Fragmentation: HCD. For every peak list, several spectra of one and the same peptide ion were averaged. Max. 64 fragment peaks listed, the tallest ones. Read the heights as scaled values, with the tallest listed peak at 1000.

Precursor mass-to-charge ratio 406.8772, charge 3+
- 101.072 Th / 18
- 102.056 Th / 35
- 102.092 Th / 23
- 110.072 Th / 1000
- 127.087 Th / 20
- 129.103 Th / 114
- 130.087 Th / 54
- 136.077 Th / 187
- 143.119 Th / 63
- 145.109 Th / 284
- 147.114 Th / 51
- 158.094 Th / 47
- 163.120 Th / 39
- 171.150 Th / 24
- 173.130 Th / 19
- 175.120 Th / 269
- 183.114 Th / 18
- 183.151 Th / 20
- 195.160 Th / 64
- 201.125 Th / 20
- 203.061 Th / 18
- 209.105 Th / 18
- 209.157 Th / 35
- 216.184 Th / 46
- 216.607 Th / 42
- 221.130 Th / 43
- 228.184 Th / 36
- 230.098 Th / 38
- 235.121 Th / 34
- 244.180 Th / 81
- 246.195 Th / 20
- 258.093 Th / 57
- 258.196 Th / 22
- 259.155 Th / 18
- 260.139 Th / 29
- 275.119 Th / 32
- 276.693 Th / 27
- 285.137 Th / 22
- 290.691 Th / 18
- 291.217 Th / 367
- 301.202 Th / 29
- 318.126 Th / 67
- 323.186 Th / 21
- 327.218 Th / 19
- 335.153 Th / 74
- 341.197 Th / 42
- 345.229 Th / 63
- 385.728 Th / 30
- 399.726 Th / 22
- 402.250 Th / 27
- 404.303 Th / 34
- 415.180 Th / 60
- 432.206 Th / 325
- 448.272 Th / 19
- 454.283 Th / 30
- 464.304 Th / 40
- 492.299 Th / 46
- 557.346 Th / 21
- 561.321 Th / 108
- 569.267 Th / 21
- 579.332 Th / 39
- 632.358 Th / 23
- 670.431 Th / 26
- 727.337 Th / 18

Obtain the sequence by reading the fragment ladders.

The uncharged mass of the precursor at m/z 406.8772 (3+) is 1217.610 Da.

Reading from the C-terminal end, the y series starts at water plus a proton (19.018):
y1 175.120: +156.102 = R
y(n) 335.153: +160.033 = perhaps C + G (order unknown)
y(n) 432.206: +97.053 = P
y(n) 569.267: +137.061 = H
y(n) 727.337: +158.070 = perhaps A + S, or G + T (order unknown)
Last y ion to whole peptide (MH+): 491.28 = residues left unassigned

b ions: N-terminus first, starting mass one proton (1.007):
b1 244.180: +243.173 = V with the terminal +144.10
b2 345.229: +101.049 = T
b3 492.299: +147.070 = F
b4 579.332: +87.033 = S

The complement of y 569.267 lies 71.03 from b 579.332: A

From these steps alone: [iTRAQ4plex]-VTFSAHP[gap 160.033]R.

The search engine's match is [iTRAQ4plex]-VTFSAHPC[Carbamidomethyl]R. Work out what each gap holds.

Gap 160.033 -> C[Carbamidomethyl] (160.031)
The peptide's calculated mass is 1217.610 Da.

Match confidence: 0.99
Identified fragments: 110.072 = immonium H, 145.109 = intact tag, 158.094 = y1-NH3, 175.120 = y1, 209.105 = int AH, 216.184 = a1, 216.607 = y3++, 230.098 = int PC[Carbamidomethyl]-CO, 235.121 = int HP, 244.180 = b1, 258.093 = int PC[Carbamidomethyl], 285.137 = y4++, 318.126 = y2-NH3, 327.218 = b2-H2O, 335.153 = y2, 345.229 = b2, 415.180 = y3-NH3, 432.206 = y3, 464.304 = a3, 492.299 = b3, 561.321 = b4-H2O, 569.267 = y4, 579.332 = b4, 632.358 = b5-H2O, 727.337 = y6